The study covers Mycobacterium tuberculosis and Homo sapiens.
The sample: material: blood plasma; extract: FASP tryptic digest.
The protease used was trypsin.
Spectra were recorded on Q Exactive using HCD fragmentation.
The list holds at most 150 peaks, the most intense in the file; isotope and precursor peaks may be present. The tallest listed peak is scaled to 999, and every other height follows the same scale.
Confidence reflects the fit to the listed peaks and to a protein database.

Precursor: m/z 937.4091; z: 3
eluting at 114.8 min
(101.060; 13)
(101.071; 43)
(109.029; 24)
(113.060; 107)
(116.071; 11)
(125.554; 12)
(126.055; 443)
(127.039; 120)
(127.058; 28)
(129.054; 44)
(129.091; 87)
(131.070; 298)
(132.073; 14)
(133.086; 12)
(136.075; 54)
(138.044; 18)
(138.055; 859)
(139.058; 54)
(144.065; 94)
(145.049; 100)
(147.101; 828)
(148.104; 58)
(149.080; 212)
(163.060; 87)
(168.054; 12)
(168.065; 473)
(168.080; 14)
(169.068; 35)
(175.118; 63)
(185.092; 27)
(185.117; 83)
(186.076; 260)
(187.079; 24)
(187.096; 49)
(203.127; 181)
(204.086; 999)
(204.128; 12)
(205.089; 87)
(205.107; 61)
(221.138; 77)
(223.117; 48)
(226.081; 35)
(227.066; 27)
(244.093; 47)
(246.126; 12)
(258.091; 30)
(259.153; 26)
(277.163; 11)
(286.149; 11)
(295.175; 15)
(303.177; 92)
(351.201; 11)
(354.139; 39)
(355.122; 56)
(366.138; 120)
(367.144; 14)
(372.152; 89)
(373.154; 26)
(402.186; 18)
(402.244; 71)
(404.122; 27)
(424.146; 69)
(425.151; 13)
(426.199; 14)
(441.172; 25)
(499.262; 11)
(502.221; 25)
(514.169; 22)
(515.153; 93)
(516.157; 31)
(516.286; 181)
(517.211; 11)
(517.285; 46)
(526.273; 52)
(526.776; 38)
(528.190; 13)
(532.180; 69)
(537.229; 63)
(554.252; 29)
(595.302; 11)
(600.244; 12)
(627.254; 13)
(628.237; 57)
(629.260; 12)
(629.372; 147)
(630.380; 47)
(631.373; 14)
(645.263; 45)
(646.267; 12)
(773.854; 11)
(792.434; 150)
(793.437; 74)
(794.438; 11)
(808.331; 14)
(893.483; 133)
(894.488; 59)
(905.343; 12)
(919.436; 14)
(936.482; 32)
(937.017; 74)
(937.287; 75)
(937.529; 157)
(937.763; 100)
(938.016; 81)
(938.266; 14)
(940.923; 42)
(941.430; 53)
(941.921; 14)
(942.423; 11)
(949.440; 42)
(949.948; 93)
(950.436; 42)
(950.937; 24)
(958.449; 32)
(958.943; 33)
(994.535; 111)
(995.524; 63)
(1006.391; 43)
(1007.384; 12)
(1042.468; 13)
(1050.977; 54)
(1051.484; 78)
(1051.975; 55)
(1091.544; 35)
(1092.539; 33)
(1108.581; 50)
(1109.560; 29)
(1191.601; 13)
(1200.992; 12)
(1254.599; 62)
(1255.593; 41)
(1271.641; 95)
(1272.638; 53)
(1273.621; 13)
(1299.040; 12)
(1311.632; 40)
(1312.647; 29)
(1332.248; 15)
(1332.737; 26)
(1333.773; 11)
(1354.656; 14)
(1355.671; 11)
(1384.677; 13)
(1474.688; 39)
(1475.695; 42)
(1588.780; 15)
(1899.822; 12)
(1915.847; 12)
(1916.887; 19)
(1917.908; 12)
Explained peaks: none made
Call: no reliable match